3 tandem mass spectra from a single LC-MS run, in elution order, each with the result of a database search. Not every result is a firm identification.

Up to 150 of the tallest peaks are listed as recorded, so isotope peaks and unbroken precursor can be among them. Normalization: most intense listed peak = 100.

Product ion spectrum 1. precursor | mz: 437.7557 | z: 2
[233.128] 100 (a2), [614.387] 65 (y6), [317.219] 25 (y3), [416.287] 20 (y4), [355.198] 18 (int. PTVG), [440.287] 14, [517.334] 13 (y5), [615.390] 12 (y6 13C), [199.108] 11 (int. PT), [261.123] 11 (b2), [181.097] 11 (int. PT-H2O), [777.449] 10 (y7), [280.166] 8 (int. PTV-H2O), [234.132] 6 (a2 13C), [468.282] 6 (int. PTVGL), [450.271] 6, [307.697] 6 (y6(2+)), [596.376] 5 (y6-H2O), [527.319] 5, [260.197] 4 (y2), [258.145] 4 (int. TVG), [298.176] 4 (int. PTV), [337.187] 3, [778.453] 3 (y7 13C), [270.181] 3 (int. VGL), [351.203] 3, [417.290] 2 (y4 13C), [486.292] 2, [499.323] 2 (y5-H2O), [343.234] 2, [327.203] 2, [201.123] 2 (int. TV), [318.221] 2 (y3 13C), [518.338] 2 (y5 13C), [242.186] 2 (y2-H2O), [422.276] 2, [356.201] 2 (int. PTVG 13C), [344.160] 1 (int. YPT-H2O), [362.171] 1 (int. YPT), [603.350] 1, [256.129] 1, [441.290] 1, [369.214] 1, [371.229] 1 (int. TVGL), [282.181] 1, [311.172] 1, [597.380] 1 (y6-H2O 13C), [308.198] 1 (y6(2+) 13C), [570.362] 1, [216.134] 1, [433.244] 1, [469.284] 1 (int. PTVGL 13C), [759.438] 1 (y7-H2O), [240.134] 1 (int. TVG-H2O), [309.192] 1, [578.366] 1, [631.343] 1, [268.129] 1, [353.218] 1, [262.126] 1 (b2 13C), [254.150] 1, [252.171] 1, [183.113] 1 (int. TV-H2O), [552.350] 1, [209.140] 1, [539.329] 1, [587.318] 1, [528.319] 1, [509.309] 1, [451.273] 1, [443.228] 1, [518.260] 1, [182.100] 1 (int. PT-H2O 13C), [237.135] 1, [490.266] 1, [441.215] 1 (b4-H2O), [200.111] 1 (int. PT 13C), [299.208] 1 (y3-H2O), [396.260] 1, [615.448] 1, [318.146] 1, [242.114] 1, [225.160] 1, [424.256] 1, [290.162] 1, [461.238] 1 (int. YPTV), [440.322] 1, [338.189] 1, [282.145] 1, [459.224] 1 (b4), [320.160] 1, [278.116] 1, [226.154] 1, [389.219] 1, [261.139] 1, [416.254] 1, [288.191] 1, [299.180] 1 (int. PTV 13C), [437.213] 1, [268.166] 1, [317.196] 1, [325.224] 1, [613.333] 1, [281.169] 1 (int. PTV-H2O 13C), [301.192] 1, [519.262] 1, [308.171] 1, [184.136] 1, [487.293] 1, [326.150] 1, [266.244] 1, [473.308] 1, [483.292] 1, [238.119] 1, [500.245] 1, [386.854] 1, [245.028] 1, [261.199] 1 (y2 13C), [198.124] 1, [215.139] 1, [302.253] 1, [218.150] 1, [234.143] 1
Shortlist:
1. PYPTVGLK (0.99)
Explained intensity: 83%
Cleavages seen: 6 of 7
Cleavage: one end was not made by the enzyme
Order not fixed by the main ion series: L7-K8

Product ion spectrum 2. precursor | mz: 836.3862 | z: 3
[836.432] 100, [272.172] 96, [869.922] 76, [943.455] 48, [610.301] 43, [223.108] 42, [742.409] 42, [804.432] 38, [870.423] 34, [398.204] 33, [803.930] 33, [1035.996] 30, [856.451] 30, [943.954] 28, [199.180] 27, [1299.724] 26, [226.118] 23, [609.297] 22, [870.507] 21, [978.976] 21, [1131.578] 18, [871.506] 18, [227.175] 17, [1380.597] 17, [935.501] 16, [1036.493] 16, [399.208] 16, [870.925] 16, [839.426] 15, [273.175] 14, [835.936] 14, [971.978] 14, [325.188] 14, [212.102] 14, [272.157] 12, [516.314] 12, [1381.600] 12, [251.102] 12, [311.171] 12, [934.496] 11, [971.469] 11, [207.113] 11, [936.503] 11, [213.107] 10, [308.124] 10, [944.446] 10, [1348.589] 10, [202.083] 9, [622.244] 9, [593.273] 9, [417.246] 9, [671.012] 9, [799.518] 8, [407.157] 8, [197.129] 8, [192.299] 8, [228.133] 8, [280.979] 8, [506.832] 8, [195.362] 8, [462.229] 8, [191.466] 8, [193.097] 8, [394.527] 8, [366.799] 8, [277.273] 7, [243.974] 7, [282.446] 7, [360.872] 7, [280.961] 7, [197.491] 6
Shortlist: no peptide assigned

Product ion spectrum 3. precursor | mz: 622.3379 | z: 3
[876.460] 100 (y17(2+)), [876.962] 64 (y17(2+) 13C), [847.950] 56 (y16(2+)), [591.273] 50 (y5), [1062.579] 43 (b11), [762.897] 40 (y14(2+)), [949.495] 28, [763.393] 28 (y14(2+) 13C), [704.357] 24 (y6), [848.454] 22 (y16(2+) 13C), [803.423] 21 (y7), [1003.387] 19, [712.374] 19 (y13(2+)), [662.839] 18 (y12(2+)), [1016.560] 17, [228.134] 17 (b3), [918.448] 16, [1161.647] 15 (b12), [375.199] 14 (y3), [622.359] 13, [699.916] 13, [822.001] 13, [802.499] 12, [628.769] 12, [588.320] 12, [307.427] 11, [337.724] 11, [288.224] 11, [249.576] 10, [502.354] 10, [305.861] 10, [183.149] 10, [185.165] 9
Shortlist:
1. IGGLTVLGTIDVISEAER and a sodium ion in place of a proton (+21.982 Da), position not fixed by the fragments (0.90)

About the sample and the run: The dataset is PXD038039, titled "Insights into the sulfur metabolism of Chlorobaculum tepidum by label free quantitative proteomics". Sampled organism(s): Chlorobaculum tepidum TLS. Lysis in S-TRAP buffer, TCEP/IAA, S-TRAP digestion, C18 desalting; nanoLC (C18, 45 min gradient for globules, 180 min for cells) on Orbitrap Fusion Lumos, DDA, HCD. Sample conditions: material: whole cell lysate; time: 40 hours post incubation. Protease for the digest: trypsin. Peptide fragmentation: HCD.